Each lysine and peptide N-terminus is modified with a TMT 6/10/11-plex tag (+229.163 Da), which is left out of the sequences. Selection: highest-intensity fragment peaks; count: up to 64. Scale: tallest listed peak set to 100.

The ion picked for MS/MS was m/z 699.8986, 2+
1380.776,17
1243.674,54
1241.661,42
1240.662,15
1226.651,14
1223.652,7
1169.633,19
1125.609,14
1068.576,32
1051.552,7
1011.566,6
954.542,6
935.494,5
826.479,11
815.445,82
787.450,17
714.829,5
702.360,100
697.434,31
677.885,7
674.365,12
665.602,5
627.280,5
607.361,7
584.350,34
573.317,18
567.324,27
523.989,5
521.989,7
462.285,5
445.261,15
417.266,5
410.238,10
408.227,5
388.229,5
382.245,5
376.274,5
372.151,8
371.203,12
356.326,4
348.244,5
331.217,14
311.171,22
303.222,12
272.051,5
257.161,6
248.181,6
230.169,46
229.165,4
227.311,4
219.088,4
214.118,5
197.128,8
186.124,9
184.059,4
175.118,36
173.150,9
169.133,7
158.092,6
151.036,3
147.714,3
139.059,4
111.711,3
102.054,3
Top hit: TNQEIPVNVR
ID confidence: 0.99
Elemental formula: C57[13C]4H104N17[15N]O19
Calculated monoisotopic mass: 1397.7830 Da
Backbone bonds with an ion: 8 of 9
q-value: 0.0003
Source protein: Cytosolic non-specific dipeptidase (CNDP2, A0A8C0LZG9)
Residues: 150-159
Organism: Canis lupus
Measured neutral mass: 1397.783 Da
Residues whose order the peaks leave open: P6-V7
Identified fragments:
1380.776,17 unknown
1243.674,54 unknown
1241.661,42 unknown
1240.662,15 unknown
1226.651,14 unknown
1223.652,7 unknown
1169.633,19 unknown
1125.609,14 b8
1068.576,32 y9
1051.552,7 y9-NH3
1011.566,6 b7
954.542,6 y8
935.494,5 unknown
826.479,11 y7
815.445,82 b5
787.450,17 a5
714.829,5 unknown
702.360,100 b4
697.434,31 y6
677.885,7 unknown
674.365,12 a4
665.602,5 unknown
627.280,5 unknown
607.361,7 unknown
584.350,34 y5
573.317,18 b3
567.324,27 y5-NH3
523.989,5 unknown
521.989,7 unknown
462.285,5 unknown
445.261,15 b2
417.266,5 a2
410.238,10 int PVNV
408.227,5 unknown
388.229,5 y3
382.245,5 unknown
376.274,5 unknown
372.151,8 int NQE
371.203,12 y3-NH3
356.326,4 unknown
348.244,5 unknown
331.217,14 b1
311.171,22 int PVN
303.222,12 a1
272.051,5 unknown
257.161,6 y2-NH3
248.181,6 unknown
230.169,46 cleaved tag
229.165,4 unknown
227.311,4 unknown
219.088,4 unknown
214.118,5 int VN
197.128,8 int PV
186.124,9 int VN-CO
184.059,4 unknown
175.118,36 y1
173.150,9 unknown
169.133,7 int PV-CO
158.092,6 y1-NH3
151.036,3 unknown
147.714,3 unknown
139.059,4 unknown
111.711,3 unknown
102.054,3 imm. E

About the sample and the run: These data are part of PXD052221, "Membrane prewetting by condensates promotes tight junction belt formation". The sample is from Canis lupus familiaris. Conditions of this sample: strain: MDCK-II. The proteins were cleaved with trypsin. The instrument was Orbitrap Fusion Lumos.